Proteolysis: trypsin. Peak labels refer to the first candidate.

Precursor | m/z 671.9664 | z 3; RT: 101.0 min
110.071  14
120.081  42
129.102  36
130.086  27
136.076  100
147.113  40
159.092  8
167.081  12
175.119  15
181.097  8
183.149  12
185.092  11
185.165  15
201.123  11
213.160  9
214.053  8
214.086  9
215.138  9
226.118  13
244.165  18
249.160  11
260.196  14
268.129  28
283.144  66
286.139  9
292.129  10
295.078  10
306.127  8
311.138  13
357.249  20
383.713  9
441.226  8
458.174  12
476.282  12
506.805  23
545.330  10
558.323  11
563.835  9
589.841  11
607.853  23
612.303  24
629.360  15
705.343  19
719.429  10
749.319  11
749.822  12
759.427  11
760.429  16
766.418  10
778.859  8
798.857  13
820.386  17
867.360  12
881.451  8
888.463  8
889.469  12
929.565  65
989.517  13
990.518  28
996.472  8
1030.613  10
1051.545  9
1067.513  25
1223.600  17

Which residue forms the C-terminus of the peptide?
K, that is, lysine.

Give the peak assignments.
147.11 is y1, 260.20 is y2, 357.25 is y3, 558.32 is y5, 629.36 is y6, 766.42 is y7, 383.71 is y7^2+, 881.45 is y8, 441.23 is y8^2+, 996.47 is y9, 1067.51 is y10, 1223.60 is y12, 612.30 is y12^2+, 705.34 is y13^2+, 778.86 is y14^2+, 311.14 is b2, 458.17 is b3, 129.10 is y1-H2O, 130.09 is y1-NH3, 283.14 is a2, 286.14 is int VAD, 295.08 is int M[Oxidation]M[Oxidation], 110.07 is H immonium, 120.08 is F immonium, 136.08 is Y immonium, 159.09 is W immonium

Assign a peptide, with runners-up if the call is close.
  YFM[Oxidation]M[Oxidation]WGVADDHASNPIK, probability 99%